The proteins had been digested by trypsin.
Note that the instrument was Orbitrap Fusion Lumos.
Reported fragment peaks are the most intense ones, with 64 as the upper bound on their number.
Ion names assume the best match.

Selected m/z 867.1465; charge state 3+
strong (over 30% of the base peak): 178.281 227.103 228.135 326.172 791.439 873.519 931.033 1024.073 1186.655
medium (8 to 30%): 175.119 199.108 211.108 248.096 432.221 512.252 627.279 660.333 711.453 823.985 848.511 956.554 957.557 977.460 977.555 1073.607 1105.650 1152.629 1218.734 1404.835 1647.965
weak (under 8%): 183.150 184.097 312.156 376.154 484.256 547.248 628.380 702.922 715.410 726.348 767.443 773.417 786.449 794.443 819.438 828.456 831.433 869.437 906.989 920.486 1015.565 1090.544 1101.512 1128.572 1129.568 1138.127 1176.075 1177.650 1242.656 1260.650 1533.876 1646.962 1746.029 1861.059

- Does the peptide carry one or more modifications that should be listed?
  No, none.

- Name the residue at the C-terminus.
  R, that is, arginine.

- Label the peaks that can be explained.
  175.119: y1
711.453: y6
848.511: y7
977.555: y8
1105.650: y9
1218.734: y10
1404.835: y12
702.922: y12(2+)
1533.876: y13
767.443: y13(2+)
1646.962: y14
823.985: y14(2+)
1746.029: y15
873.519: y15(2+)
1861.059: y16
931.033: y16(2+)
1024.073: y17(2+)
1073.607: y18(2+)
1138.127: y19(2+)
1186.655: y20(2+)
791.439: y20(3+)
228.135: b2
1015.565: y17-NH3(2+)
1177.650: y20-H2O(2+)
211.108: b2-NH3
199.108: internal PE-CO
227.103: internal PE
326.172: internal PEV
512.252: internal PEVW
627.279: internal PEVWD
726.348: internal PEVWDV
1647.965: y14 isotope

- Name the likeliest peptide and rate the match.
  VQPEVWDVLESVIKEHPVLLNR 99%